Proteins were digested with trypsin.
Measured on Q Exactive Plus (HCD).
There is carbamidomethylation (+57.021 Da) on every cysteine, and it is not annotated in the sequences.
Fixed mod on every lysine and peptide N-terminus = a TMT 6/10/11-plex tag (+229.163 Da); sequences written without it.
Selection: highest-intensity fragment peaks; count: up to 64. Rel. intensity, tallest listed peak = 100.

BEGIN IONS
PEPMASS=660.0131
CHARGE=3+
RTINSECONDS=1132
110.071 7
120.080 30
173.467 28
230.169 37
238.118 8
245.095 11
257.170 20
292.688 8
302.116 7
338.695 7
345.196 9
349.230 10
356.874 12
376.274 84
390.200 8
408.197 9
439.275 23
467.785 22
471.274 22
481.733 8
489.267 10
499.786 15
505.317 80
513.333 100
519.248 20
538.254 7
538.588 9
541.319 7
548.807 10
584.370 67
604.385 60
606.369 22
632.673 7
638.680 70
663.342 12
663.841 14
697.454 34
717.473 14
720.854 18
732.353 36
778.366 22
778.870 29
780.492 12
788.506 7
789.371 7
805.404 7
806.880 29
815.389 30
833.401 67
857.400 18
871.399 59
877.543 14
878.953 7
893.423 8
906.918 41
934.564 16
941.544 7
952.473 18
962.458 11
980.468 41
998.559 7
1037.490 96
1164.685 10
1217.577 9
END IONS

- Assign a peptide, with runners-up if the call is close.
  - CVGDATFGPM(ox)LAHK - secure

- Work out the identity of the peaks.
  - 376.274: y1
- 513.333: y2
- 257.170: y2²⁺
- 584.370: y3
- 292.688: y3²⁺
- 697.454: y4
- 349.230: y4²⁺
- 941.544: y6
- 471.274: y6²⁺
- 998.559: y7
- 499.786: y7²⁺
- 390.200: b1
- 489.267: b2
- 732.353: b5
- 833.401: b6
- 980.468: b7
- 1037.490: b8
- 780.492: y5-CH4SO
- 877.543: y6-CH4SO
- 439.275: y6-CH4SO²⁺
- 934.564: y7-CH4SO
- 467.785: y7-CH4SO²⁺
- 815.389: b6-H2O
- 962.458: b7-H2O
- 1217.577: b10-CH4SO
- 805.404: a6
- 952.473: a7
- 638.680: parent-CH4SO³⁺
- 245.095: internal-PM(ox)
- 302.116: internal-GPM(ox)
- 110.071: immonium H
- 120.080: immonium F
- 230.169: cleaved tag

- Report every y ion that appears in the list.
  y1, y2, y3, y4, y6 and y7.

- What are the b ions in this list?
  b1, b2, b5, b6, b7 and b8.